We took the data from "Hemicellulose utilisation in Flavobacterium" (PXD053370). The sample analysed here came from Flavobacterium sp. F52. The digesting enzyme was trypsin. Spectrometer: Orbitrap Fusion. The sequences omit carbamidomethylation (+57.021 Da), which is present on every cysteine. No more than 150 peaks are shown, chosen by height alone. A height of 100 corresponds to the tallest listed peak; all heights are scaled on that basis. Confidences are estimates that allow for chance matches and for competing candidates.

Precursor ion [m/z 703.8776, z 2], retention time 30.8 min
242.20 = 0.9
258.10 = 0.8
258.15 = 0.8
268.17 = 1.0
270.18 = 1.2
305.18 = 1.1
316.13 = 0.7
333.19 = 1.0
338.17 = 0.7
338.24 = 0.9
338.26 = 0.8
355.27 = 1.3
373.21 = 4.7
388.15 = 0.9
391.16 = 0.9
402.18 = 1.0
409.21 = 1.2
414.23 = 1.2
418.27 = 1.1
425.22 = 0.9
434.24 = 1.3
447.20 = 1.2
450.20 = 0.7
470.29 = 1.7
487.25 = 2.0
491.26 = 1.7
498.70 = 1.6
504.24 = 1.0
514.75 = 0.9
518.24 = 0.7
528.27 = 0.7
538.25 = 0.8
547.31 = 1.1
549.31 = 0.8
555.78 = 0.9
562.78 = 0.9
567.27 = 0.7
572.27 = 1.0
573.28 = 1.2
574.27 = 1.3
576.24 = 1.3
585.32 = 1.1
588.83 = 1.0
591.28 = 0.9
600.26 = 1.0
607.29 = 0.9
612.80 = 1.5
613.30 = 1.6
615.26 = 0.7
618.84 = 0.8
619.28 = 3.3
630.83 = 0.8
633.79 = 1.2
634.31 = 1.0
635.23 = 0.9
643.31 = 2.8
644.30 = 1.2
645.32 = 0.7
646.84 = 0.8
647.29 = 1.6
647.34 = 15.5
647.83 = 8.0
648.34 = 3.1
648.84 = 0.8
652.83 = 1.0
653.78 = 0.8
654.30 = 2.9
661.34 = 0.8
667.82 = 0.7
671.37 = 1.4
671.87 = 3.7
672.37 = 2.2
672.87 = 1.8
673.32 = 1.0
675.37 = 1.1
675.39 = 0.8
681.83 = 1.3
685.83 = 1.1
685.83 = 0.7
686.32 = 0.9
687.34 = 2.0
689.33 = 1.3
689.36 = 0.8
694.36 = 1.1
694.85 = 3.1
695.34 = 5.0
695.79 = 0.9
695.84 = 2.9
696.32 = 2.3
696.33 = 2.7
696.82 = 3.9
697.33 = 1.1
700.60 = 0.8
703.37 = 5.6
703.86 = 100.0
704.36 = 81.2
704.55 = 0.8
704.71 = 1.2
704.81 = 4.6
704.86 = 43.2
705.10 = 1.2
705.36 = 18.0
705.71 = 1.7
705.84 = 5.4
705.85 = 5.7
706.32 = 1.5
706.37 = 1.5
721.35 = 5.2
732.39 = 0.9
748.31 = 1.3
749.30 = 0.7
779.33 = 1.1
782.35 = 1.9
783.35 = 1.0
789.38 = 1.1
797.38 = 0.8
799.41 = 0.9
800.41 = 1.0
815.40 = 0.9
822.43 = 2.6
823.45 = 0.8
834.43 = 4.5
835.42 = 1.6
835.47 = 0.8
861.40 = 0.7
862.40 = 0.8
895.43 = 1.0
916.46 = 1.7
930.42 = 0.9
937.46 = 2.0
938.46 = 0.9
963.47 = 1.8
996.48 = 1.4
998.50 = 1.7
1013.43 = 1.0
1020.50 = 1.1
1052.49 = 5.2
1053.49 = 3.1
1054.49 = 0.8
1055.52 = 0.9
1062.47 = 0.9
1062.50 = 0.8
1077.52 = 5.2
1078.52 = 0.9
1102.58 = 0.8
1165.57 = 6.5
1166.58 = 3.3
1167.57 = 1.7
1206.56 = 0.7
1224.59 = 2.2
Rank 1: IKIDDFQEITGK (0.99)
Monoisotopic mass: 1405.7453 Da
Bonds covered: 10 of 11
Ion assignments:
y3 305.18
b3-NH3 338.24
b3 355.27
internal DFQ 391.16
y4 418.27
b4 470.29
y9-NH3++ 518.24
y5 547.31
b5 585.32
b11++ 630.83
y11++ 647.34
y11++ isotope 647.83
y11++ 2nd isotope 648.34
y11++ 3rd isotope 648.84
y6 675.37
b6 732.39
y7 822.43
y8 937.46
y8 isotope 938.46
y9 1052.49
y9 isotope 1053.49
y9 2nd isotope 1054.49
b9 1102.58
y10 1165.57
y10 isotope 1166.58
y10 2nd isotope 1167.57